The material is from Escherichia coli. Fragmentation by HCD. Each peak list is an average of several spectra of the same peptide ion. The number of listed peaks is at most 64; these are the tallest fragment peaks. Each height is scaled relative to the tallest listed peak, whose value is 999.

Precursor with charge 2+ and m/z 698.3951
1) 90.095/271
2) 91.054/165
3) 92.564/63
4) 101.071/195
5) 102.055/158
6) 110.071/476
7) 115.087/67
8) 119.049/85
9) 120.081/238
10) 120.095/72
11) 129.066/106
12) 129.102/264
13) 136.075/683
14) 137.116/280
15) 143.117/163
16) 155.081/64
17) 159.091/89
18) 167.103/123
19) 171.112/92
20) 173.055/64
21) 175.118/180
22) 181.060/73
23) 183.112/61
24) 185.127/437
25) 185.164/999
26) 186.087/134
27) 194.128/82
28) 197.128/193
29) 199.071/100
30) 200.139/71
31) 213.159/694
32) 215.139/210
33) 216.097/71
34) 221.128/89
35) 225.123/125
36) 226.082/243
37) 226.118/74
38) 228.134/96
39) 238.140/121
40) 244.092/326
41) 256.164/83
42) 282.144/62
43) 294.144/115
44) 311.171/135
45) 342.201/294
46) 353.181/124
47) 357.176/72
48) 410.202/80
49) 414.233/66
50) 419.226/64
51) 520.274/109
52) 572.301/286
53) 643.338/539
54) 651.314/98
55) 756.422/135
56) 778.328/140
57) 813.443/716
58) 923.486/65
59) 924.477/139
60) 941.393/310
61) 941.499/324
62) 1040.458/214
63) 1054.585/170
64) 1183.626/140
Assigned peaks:
- 185.127: y1
- 256.164: y2
- 414.233: y4
- 572.301: y6
- 643.338: y7
- 756.422: y8
- 813.443: y9
- 941.499: y10
- 1054.585: y11
- 1183.626: y12
- 213.159: b2
- 342.201: b3
- 923.486: y10-H2O
- 924.477: y10-NH3
- 185.164: a2
- 129.066: internal AG
- 143.117: internal GI-CO
- 171.112: internal GI
- 186.087: internal QG
- 101.071: imm. Q
- 102.055: imm. E
Candidate: VIELQGIAGTSAAR(+10.01), 0.99
Modified residues: a heavy SILAC label on R14
Elemental formula: C53[13C]6H104N14[15N]4O20
Share of listed intensity explained: 47%
Cleavages seen: 10 of 13
Protein match: Ribose import binding protein RbsB (rbsB, P02925)
Position in protein: 151-164
Residues whose order the peaks leave open: V1-I2, G9-T10, S11-A12